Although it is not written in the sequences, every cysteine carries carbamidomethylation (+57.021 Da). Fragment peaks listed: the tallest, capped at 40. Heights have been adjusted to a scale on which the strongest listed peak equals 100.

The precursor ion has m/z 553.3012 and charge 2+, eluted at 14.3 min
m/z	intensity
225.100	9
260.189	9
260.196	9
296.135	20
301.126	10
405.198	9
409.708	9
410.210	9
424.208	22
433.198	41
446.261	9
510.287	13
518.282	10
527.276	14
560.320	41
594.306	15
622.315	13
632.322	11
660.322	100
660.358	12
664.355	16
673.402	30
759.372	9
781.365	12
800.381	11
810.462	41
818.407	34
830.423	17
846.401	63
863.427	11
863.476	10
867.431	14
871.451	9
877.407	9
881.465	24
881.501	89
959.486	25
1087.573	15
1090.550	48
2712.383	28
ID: SHAHINWLK 0.99
Mass error: +4.5 ppm | Explained intensity: 57% | Precursor neutral mass: 1104.588 Da | Order not fixed by the main ion series: S1-H2
Peak labels: 260.20 = y2, 560.32 = y4, 673.40 = y5, 810.46 = y6, 881.50 = y7, 225.10 = b2, 296.14 = b3, 433.20 = b4, 660.32 = b6, 846.40 = b7, 959.49 = b8, 405.20 = a4, 818.41 = a7

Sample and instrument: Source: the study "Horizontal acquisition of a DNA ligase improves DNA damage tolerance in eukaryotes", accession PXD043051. The sample analysed here came from Adineta vaga. Experimental condition: material: whole animal soluble protein extract. For digestion, trypsin was used. Run on timsTOF Pro.